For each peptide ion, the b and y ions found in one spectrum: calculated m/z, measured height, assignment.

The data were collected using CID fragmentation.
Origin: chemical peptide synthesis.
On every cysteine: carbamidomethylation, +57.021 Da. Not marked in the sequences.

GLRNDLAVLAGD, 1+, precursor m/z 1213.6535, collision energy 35
1080.616 : 100 "b11"; 556.284 : 76 "b5"; 952.557 : 38 "b9"
1023.595 : 29 "b10"; 839.473 : 26 "b8"; 1043.548 : 16 "y10"
740.405 : 15 "b7"; 669.368 : 13 "b6"; 441.257 : 4 "b4"
1156.632 : 4 "y11"

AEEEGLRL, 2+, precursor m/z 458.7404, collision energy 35
716.394 : 100 "y6"; 201.087 : 49 "b2"; 393.193 : 39 "b7++"
587.351 : 35 "y5"; 288.203 : 33 "y2"; 330.130 : 16 "b3"
785.379 : 15 "b7"; 358.701 : 13 "y6++"; 423.222 : 13 "y7++"
629.278 : 11 "b6"; 401.287 : 9 "y3"; 294.179 : 3 "y5++"
516.194 : 3 "b5"; 132.102 : 1 "y1"

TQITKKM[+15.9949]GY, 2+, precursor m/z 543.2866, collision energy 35
856.460 : 100 "y7"; 230.114 : 89 "b2"; 743.376 : 74 "y6"
452.750 : 47 "b8++"; 428.733 : 26 "y7++"; 514.233 : 26 "y4"
343.198 : 21 "b3"; 444.245 : 21 "b4"; 642.328 : 21 "y5"
700.435 : 21 "b6"; 424.239 : 16 "b7++"; 492.763 : 16 "y8++"
182.081 : 11 "y1"; 386.138 : 11 "y3"; 904.492 : 5 "b8"